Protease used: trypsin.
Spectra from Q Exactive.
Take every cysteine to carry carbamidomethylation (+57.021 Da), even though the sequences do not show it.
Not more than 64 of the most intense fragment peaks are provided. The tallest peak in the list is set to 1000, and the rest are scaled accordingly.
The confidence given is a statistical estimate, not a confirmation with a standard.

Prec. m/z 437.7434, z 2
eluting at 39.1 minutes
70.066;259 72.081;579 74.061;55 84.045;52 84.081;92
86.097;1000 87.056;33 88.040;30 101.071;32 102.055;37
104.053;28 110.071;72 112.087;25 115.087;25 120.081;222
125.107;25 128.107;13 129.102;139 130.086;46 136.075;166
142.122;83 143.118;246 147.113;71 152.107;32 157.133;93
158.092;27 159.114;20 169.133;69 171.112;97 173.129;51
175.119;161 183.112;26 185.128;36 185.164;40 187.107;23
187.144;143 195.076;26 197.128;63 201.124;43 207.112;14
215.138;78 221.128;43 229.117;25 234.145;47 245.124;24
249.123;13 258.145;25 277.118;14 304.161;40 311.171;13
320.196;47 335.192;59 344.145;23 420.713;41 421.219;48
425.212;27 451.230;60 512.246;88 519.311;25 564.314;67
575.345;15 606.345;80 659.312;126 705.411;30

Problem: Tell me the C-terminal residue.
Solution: Arginine, symbol R.

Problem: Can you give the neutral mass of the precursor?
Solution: Subtract 1.00728 from the m/z and multiply the result by 2: 873.472 Da.

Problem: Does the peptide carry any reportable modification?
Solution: Negative.

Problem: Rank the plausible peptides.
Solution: NPVLFER
Match probability: 95%

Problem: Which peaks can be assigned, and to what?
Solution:
mz,ion
175.12,y1+ +R
304.16,y2+ +E
451.23,y3+ +F
564.31,y4+ +L
311.17,b3+ +NPV
158.09,y1-NH3+
195.08,b2-NH3+
87.06,a1+
169.13,int. PV-CO
197.13,int. PV
249.12,int. FE-CO
277.12,int. FE
70.07,imm(P)
72.08,imm(V)
84.05,imm(E-H2O)
86.10,imm(L/I)
102.06,imm(E)
112.09,imm(R-NH3)
120.08,imm(F)
Likely also present: GLVSAITSK, charge 2, m/z 438.26; its peaks: y1+ 147.11, b2+ 171.11, y2+ 234.15, y3+ 335.19, y5+ 519.31, y6+ 606.35, y7+ 705.41